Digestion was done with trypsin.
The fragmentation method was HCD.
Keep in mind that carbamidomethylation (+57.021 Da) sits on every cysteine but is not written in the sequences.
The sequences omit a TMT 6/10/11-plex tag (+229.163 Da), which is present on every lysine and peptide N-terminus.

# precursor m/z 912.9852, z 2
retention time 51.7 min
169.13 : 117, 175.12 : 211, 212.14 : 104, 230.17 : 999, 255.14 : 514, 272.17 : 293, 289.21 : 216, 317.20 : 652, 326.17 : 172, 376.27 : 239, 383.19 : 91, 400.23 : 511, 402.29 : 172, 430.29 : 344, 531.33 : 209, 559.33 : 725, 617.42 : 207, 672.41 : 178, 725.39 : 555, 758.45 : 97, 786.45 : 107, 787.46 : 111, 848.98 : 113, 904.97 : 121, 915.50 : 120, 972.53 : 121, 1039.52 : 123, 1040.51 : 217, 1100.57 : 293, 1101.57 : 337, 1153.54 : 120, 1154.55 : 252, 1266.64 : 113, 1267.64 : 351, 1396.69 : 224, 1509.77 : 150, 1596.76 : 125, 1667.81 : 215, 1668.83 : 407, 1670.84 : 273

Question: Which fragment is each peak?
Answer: 175.12 -> y1+; 230.17 -> tag ion; 255.14 -> y2-NH3+; 272.17 -> y2+; 289.21 -> a1+; 317.20 -> b1+; 326.17 -> internal-EPV; 383.19 -> internal-GEPV; 400.23 -> y4+; 402.29 -> a2+; 430.29 -> b2+; 531.33 -> a3+; 559.33 -> b3+; 672.41 -> b4+; 725.39 -> y7+; 786.45 -> b5+; 1039.52 -> y11+; 1100.57 -> b9+; 1101.57 -> b9+ M+1; 1266.64 -> y13+

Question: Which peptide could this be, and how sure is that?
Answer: SLELNGAGEPVEGAPR
Assignment confidence: confident, 99%

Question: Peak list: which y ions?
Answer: y1, y2, y4, y7, y11 and y13.

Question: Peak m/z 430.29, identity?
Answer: m/z 430.29 is assigned as b2+, that is, the first 2 residues (SL), charge 1+.

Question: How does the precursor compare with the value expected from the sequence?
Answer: We calculate m/z 912.9863, so the error is -1.2 ppm.

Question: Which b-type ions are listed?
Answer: b1, b2, b3, b4, b5 and b9.